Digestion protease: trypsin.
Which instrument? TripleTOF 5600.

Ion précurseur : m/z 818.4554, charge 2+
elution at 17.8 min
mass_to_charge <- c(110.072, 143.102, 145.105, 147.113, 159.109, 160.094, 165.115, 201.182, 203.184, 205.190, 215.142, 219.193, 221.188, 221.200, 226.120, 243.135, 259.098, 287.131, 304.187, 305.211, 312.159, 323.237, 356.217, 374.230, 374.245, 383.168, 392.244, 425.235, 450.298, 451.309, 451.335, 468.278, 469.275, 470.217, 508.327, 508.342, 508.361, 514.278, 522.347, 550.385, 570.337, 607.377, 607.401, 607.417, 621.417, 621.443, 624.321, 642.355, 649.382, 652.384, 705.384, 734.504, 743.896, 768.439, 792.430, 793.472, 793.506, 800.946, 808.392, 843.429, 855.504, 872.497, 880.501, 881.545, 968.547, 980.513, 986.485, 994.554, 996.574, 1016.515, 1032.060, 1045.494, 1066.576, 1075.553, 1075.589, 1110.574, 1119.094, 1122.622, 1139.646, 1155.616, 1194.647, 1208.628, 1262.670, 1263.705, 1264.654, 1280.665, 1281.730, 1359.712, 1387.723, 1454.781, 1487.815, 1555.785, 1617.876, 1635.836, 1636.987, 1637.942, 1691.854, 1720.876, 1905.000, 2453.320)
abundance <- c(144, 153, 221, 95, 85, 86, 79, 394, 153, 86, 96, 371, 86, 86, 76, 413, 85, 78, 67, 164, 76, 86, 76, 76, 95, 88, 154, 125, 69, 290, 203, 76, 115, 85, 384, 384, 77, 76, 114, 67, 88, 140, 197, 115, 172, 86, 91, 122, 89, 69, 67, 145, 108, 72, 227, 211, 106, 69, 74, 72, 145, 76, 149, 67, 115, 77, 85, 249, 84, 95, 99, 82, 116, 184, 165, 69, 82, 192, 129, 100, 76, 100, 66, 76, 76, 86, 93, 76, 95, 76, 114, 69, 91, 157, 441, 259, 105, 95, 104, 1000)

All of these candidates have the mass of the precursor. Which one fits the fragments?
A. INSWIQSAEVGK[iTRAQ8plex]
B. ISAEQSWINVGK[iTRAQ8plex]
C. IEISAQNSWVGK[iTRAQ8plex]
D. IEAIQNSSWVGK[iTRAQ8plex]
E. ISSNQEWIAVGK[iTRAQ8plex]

Candidate C, IEISAQNSWVGK[iTRAQ8plex]. b and y ion matches: 2 for A, 2 for B, 11 for C, 5 for D and 2 for E.

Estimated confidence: 99%
Marked peaks:
215.14	a(2)
243.14	b(2)
305.21	whole tag
356.22	b(3)
425.24	b(4)-H2O
508.34	y(2)
514.28	b(5)
607.40	y(3)
642.36	b(6)
793.47	y(4)
843.43	b(8)
994.55	y(6)
1110.57	b(10)-H2O
1122.62	y(7)
1262.67	y(9)-H2O
1280.67	y(9)